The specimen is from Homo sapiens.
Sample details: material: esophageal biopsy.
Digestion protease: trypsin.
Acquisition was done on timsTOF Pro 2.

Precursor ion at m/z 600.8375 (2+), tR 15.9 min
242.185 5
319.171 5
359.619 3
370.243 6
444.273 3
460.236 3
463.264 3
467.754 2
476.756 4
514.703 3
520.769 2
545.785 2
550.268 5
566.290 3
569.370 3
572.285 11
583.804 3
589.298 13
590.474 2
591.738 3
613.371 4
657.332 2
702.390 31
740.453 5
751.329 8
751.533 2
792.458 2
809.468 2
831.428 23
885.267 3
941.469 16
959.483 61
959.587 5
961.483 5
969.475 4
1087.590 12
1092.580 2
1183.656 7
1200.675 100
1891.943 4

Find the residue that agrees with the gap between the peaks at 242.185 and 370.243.
The residue mass of glutamine (Q) is 128.059, which matches the gap of 128.058.

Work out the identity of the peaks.
319.171 y3 +GSR; 589.298 y6 +QAA; 702.390 y7 +L; 831.428 y8 +E; 959.483 y9 +Q; 1087.590 y10 +K; 242.185 b2 +LK; 370.243 b3 +Q; 941.469 y9-H2O

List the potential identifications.
LKQELQAAGSR (prob. 99%)

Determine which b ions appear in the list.
b2 and b3.

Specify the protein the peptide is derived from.
KN motif and ankyrin repeat domain-containing protein 1 (KANK1, Q14678), residues 488 to 498.